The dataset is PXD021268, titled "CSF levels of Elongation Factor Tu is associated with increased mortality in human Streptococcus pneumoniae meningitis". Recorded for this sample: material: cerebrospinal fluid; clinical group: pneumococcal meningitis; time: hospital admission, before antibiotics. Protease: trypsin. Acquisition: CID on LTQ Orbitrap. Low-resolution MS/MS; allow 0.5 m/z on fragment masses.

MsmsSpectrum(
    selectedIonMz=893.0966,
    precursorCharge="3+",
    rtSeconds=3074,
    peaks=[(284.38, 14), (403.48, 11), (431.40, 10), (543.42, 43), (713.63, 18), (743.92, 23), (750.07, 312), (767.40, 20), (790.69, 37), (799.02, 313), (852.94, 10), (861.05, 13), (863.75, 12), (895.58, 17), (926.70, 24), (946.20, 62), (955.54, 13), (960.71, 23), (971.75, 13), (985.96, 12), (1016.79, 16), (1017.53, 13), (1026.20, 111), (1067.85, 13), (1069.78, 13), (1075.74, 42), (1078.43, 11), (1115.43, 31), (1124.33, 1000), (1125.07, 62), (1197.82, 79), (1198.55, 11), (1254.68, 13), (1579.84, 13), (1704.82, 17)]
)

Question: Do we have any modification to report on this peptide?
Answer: Modified: yes (carbamidomethylation on C7 and carbamidomethylation on C17).

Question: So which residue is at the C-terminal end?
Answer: L/I = leucine or isoleucine.

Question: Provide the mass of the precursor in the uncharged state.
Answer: It is 2676.268 Da, since (m/z − 1.00728) × 3 gives that value.

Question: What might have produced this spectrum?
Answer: GLLFPVC(cam)TPLPVEGELC(cam)HDPASRL
Assignment confidence: very high, 99%

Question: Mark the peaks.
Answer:
543.42: y(5)
955.54: y(8)
1254.68: y(11)
1579.84: y(14)
790.69: y(14) 2+
946.20: y(17) 2+
1026.20: y(18) 2+
1075.74: y(19) 2+
1124.33: y(20) 2+
750.07: y(20) 3+
799.02: y(21) 3+
431.40: b(4)

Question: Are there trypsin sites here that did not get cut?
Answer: 1 skipped, after R23.

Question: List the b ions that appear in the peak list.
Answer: b4.

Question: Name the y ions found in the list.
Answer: y5, y8, y11, y14, y17, y18, y19, y20 and y21.

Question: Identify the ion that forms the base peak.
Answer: Identity of m/z 1124.33: y(20) 2+ - the last 20 residues (PVCTPLPVEGELCHDPASRL), charge 2+.